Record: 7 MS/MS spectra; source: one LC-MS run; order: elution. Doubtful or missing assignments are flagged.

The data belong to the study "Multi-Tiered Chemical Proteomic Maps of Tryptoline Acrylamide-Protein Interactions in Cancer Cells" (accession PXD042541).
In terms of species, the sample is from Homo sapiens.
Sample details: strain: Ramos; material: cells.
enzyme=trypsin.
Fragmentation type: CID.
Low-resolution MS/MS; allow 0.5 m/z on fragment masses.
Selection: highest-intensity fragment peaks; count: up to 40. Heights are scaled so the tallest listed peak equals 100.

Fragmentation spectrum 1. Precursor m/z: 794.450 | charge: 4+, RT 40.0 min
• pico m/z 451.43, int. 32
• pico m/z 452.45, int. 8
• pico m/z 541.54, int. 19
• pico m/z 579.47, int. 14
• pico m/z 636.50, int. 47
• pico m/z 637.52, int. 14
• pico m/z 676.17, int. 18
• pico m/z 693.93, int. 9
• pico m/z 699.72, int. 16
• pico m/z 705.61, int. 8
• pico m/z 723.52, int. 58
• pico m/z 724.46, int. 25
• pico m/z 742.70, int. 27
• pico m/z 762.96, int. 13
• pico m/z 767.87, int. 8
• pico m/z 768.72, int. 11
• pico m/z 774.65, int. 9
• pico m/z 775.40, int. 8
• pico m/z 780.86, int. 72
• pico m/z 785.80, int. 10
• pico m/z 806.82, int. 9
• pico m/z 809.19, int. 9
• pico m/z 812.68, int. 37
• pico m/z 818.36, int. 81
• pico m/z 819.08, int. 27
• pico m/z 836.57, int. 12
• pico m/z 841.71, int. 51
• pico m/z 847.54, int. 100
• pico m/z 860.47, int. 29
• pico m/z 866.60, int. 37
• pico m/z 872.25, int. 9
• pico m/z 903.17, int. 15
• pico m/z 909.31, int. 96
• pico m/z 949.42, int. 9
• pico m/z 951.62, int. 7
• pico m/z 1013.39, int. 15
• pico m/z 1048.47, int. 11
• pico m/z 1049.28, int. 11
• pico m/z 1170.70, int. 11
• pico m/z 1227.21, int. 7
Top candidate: [TMTpro]-KSEK[TMTpro]PLENGTGFQAQDISGQK[TMTpro]
Estimated confidence: 60%
Not ruled out: K[TMTpro]SEK[TMTpro]PLENGTGFQAQDISGQK[TMTpro] - 35%
The doubt is over which residue is modified.
Peaks accounted for (top candidate):
818.36,b17^3+
780.86,b16^3+
723.52,y4
636.50,y3
866.60,b19^3+ or b11-H2O^2+
451.43,y1
724.46,y4 M+1
541.54,b4^2+
699.72,b14^3+
1013.39,b13^2+
637.52,y3 M+1
579.47,y2
836.57,y5
1048.47,b14^2+
949.42,b12^2+
452.45,y1 M+1
767.87,b8^2+
951.62,y6

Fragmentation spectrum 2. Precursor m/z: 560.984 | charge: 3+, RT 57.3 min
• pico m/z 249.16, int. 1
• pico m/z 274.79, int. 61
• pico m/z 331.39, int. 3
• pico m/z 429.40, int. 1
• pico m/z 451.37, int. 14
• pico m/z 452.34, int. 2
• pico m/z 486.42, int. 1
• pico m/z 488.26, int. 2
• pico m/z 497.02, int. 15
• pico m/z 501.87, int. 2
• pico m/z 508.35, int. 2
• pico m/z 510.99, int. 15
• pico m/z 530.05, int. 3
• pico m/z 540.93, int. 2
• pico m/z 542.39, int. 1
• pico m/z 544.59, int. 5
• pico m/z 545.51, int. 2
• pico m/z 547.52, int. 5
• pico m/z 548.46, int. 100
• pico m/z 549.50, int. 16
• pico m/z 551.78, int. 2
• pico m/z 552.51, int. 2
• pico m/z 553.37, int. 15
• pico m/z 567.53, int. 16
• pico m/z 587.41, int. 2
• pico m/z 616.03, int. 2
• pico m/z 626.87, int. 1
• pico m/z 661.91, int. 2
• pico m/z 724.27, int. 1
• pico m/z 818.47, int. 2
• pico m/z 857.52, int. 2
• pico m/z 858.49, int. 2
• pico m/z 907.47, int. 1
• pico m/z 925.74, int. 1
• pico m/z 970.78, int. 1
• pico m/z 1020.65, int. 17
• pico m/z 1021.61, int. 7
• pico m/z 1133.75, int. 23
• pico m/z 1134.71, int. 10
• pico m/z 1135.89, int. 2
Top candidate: YAHGLISDYIPK[TMTpro]
Estimated confidence: 99%
Peaks accounted for:
548.46,y2
274.79,y2^2+
1133.75,b10
1020.65,b9
567.53,b10^2+
549.50,y2 M+1
510.99,b9^2+
451.37,y1
1134.71,b10 M+1
1021.61,b9 M+1
331.39,y3^2+
501.87,b9-H2O^2+
452.34,y1 M+1
616.03,b11^2+
857.52,b8
542.39,b5

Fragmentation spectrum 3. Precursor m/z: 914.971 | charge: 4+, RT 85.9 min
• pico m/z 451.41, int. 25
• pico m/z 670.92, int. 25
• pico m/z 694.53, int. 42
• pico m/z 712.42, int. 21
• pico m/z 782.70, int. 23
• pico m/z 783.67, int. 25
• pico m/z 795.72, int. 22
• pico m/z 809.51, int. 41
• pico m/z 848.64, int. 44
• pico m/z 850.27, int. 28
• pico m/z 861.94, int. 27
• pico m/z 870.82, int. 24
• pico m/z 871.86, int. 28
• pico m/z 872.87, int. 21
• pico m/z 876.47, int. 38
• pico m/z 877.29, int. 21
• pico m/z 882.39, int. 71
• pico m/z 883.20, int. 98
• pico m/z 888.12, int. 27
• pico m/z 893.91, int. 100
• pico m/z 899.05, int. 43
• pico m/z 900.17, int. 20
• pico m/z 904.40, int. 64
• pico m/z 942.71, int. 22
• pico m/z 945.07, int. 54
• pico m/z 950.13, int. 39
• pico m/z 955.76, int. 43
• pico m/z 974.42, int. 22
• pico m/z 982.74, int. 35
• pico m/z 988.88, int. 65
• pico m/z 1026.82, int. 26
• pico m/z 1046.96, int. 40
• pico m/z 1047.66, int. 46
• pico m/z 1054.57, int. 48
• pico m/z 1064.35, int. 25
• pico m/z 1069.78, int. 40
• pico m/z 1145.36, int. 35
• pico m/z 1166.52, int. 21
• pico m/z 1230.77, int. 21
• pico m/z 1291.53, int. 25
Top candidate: no reliable match

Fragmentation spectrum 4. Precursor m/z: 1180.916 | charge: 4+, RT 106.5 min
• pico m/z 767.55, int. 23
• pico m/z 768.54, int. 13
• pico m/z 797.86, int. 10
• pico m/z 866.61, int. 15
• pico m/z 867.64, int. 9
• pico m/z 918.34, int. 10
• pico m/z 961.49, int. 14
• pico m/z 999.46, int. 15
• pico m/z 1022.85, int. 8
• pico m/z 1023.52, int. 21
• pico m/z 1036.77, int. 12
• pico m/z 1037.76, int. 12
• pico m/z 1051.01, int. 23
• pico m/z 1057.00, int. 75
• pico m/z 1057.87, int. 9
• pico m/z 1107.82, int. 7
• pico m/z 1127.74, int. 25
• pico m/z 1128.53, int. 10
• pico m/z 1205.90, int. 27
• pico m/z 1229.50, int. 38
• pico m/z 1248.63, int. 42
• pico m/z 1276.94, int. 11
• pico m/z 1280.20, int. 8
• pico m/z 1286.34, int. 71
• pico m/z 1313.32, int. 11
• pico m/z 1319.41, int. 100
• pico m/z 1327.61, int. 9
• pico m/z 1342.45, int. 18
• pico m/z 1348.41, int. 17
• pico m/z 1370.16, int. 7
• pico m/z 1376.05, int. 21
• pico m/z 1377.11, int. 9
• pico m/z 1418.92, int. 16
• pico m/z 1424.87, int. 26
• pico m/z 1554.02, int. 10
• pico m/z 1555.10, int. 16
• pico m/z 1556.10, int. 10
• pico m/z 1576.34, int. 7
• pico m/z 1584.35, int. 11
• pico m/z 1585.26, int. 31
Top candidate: [TMTpro]-TLDAEVVEK[TMTpro]PAK[TMTpro]EETVVENATPDYAAGLVSTQK[TMTpro] via the M+1 peak
Estimated confidence: 55%
Peaks accounted for:
767.55,y4
1555.10,y24-H2O^2+
866.61,y5
768.54,y4 M+1
1036.77,y7
1584.35,b21^2+
797.86,b9^2+
1554.02,y12
867.64,y5 M+1
1022.85,b20^3+
1107.82,y8

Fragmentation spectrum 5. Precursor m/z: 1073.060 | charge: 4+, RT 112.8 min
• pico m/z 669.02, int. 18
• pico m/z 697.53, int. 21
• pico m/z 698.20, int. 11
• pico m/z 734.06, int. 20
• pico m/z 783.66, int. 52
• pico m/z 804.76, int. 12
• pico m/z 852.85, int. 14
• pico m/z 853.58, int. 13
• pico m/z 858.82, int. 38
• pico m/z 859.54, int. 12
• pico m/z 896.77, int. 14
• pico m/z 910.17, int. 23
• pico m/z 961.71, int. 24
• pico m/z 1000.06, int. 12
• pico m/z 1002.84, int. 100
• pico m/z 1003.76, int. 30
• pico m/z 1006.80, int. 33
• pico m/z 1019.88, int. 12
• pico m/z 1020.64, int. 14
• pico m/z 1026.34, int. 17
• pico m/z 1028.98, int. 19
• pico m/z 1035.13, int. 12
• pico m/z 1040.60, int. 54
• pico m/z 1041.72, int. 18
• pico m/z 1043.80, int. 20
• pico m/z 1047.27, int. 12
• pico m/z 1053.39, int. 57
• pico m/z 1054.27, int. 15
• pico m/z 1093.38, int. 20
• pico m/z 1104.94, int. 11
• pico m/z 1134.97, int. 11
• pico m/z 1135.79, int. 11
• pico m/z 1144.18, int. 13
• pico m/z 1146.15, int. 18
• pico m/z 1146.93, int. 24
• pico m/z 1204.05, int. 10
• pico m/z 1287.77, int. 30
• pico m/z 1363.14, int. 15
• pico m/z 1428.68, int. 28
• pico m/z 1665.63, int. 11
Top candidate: [TMTpro]-AFQYVETHGEVC[Trioxidation]PANWTPDSPTIK[TMTpro]PSPAASK[TMTpro]
Estimated confidence: 40%
Peaks accounted for:
1002.84,y14^2+
1053.39,y15^2+
783.66,b11^2+
858.82,y19^3+ or b12^2+
961.71,y7
697.53,y8^2+
734.06,b10^2+
1093.38,b16^2+
1146.15,y16^2+
1363.14,y20^2+
896.77,y12^2+
1000.06,b15^2+
804.76,y10^2+
1204.05,b27^3+

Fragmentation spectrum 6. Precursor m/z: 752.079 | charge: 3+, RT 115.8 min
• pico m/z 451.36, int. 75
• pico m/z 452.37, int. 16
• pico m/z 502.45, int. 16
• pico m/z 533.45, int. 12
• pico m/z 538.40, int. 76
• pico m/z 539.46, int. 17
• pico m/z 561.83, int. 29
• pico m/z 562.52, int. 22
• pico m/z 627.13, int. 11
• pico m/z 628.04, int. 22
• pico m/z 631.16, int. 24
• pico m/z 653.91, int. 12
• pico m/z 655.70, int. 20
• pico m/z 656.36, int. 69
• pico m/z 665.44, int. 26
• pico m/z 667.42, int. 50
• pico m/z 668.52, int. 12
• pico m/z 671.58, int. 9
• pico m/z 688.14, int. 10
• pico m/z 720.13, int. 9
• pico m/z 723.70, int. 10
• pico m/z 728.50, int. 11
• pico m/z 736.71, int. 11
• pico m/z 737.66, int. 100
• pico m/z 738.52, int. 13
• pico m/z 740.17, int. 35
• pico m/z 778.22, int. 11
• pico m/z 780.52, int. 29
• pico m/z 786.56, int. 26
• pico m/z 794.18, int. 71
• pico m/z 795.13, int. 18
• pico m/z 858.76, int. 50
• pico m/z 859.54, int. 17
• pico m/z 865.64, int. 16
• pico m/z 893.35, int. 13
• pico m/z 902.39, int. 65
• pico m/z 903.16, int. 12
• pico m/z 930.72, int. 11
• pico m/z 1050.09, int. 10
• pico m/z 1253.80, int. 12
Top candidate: [TMTpro]-YAVQVAEGMGYLESK[TMTpro] via the M+1 peak
Estimated confidence: 99%
Peaks accounted for:
737.66,b11^2+
538.40,y2
451.36,y1
794.18,b12^2+
902.39,b14^2+
858.76,b13^2+
667.42,y3
561.83,b8^2+
780.52,y4
539.46,y2 M+1
865.64,b5
452.37,y1 M+1
1253.80,b9
668.52,y3 M+1
533.45,b7^2+
728.50,b11-H2O^2+

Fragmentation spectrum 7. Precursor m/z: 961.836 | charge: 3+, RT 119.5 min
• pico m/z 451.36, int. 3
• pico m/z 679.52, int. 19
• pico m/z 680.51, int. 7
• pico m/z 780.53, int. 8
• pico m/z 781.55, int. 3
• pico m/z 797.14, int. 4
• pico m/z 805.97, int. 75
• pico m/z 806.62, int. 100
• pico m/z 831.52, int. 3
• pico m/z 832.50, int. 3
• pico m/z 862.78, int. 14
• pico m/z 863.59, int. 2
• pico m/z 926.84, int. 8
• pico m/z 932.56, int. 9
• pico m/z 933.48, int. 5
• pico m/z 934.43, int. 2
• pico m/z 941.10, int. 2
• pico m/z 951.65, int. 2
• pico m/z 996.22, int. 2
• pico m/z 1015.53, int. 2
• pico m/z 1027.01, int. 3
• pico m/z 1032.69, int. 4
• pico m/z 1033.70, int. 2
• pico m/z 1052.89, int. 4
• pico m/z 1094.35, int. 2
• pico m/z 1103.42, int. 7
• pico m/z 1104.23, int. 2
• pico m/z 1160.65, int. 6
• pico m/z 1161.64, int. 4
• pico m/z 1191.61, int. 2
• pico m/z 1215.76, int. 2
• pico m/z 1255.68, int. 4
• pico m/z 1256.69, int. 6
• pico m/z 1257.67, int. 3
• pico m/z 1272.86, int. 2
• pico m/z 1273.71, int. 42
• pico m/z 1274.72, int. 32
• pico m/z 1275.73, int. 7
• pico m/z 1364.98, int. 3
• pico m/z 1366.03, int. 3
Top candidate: NENPVDYTVQIPPSTTYAITPMK[TMTpro]
Estimated confidence: 90%
Peaks accounted for:
805.97,y12^2+
1273.71,b11
1274.72,b11 M+1
679.52,y3
862.78,y13^2+
780.53,y4
926.84,y14^2+
1103.42,b20^2+
680.51,y3 M+1
1160.65,b10
1256.69,b11-NH3
1032.69,b9
1161.64,b10 M+1
797.14,y12-H2O^2+
1255.68,b11-H2O
1052.89,b19^2+
1257.67,b11-NH3 M+1
451.36,y1
781.55,y4 M+1
996.22,b18^2+
1033.70,b9 M+1